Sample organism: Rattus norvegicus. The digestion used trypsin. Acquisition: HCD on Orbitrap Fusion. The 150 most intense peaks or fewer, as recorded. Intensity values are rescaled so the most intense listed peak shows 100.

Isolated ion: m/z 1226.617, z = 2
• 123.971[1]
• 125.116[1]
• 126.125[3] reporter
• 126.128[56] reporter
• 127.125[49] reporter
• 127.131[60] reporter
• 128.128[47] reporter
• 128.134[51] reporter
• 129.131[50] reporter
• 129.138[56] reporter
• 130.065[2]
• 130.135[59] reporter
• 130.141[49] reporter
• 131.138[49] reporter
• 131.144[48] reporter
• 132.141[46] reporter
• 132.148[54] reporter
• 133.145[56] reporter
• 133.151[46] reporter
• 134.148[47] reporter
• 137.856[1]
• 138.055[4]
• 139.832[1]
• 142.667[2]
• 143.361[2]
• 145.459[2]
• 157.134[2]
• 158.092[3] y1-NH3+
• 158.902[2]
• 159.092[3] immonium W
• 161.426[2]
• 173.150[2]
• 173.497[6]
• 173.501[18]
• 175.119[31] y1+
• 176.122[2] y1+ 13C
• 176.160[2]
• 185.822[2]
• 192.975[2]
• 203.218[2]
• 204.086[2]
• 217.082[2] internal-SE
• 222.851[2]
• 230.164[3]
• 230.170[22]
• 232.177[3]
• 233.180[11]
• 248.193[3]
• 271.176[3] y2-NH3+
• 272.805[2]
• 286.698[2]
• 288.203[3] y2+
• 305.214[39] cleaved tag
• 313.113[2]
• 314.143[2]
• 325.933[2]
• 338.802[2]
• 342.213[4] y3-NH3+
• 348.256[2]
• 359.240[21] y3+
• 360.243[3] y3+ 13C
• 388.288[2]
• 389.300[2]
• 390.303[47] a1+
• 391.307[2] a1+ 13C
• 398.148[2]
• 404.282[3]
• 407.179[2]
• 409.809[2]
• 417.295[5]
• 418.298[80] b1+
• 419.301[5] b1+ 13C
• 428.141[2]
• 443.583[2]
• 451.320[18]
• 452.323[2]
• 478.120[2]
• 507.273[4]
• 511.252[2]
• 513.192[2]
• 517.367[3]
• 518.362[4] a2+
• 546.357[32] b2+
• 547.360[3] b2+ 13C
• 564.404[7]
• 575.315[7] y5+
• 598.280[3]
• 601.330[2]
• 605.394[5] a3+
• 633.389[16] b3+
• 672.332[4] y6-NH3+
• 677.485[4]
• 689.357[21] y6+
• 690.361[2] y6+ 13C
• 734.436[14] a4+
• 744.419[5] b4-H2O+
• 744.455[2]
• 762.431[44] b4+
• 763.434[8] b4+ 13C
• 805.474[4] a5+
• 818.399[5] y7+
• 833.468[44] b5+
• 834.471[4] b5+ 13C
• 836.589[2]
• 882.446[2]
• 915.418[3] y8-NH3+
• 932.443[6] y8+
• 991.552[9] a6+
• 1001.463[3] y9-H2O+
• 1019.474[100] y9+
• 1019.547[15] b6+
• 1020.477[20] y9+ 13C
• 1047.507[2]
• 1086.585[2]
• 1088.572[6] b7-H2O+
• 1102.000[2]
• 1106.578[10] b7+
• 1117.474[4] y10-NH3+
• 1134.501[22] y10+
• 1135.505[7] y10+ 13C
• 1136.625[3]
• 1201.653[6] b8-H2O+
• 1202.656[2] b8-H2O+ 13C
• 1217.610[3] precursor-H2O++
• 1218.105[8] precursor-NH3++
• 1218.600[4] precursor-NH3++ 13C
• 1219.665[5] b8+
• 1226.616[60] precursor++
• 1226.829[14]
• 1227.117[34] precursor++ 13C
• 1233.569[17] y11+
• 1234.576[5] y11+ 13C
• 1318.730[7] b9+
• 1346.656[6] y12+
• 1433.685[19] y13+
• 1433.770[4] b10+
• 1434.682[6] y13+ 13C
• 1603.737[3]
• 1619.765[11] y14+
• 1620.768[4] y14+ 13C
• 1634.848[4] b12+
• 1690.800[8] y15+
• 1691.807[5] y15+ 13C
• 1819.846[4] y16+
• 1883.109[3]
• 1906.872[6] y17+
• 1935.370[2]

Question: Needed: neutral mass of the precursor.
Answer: Taking the proton mass 1.00728 off the m/z and then multiplying by 2 gives 2451.219 Da.

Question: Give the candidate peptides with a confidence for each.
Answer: [TMTpro]-IQSEAWSLVDSNENSEAIR
Chance of being right: 99%

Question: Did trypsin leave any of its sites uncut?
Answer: It has none.

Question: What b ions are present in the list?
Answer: b1, b2, b3, b4, b5, b6, b7, b8, b9, b10 and b12.

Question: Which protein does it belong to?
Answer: Aftiphilin (Aftph, A0A8I5ZX25), residues 331 to 349; it is shared, with other genes numbering 2.